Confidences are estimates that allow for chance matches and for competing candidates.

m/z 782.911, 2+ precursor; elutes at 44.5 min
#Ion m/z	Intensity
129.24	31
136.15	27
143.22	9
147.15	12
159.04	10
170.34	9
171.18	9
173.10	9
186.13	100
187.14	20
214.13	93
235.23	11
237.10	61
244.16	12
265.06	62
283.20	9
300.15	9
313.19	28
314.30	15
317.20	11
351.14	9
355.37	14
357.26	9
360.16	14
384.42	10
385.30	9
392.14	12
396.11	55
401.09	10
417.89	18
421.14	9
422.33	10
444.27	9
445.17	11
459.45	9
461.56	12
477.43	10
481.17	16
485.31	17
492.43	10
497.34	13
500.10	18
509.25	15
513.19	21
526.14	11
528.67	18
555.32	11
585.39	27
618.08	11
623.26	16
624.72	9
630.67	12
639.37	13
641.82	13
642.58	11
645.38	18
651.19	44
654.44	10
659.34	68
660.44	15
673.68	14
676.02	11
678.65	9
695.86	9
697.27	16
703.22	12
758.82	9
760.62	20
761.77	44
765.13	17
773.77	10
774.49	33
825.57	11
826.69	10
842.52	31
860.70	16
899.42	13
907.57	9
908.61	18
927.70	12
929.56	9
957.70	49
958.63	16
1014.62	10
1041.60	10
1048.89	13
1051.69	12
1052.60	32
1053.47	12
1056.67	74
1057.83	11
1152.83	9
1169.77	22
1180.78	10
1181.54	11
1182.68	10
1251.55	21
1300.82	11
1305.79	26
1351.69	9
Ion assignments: y_1 +K (147.15), y_5 (485.31), y_8 +NSR (842.52), y_9 +D (957.70), y_10 +V (1056.67), y_11 +L (1169.77), y_12 +M (1300.82), y_12 2+ (651.19), b_2 +TY (265.06), b_3 +M (396.11), b_4 +L (509.25), b_12 (1305.79), y_1-H2O (129.24), y_8-NH3 (825.57), a_2 (237.10), immonium Y (136.15), y_9 M+1 (958.63), y_10 M+1 (1057.83)
Top candidate: TYMLVDNSRGPALK
Estimated probability: 0.99
PTMs: none | Chemical formula: C68H113N19O21S | Calculated monoisotopic mass: 1563.8079 Da | Matched intensity: 30% | Bond coverage: 8 of 13 | Order not shown by the fragments: T1-Y2, N7-R9, G10-A12

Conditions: The sample derives from Methylorubrum extorquens PA1. The sample: strain: PA1; material: bacterial cells. Enzyme used for proteolysis: trypsin. Spectra were acquired by HCD fragmentation; the instrument was Orbitrap Fusion. Expect fragment mass errors of up to 0.5 m/z.